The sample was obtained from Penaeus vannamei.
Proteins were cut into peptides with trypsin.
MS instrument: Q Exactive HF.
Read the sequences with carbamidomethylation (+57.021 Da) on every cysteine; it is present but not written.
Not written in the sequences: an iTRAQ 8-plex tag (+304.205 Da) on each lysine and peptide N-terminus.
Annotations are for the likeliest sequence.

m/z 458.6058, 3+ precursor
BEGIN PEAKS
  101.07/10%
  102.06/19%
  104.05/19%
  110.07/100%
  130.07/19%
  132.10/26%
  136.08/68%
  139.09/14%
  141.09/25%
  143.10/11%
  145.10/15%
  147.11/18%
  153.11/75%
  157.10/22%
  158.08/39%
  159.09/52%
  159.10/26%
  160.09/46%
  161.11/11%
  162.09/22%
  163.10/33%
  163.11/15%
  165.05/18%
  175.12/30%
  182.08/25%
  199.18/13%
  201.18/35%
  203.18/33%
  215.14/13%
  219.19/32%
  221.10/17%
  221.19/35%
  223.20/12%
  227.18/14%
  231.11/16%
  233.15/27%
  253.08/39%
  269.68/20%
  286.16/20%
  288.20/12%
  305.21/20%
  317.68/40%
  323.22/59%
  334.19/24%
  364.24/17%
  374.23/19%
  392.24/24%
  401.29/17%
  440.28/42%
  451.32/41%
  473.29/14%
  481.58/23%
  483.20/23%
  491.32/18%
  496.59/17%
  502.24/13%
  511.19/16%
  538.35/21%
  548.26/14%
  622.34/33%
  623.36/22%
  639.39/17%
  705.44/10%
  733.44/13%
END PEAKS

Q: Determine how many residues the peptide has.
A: It has 9 residues.

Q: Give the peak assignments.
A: 175.12 is y1, 288.20 is y2, 401.29 is y3, 538.35 is y4, 269.68 is y4(2+), 639.39 is y5, 392.24 is b1, 622.34 is b3, 102.06 is immonium E, 110.07 is immonium H

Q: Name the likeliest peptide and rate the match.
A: STELTHIIR
Conf.: high

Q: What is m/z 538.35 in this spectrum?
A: What appears at m/z 538.35 is y4, namely the last 4 residues (HIIR), charge 1+.

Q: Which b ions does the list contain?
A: b1 and b3.

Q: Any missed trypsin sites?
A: None present.

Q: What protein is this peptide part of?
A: Putative nucleolar protein 11 isoform X1 (C7M84_000396, A0A423TWS9), residues 357 to 365.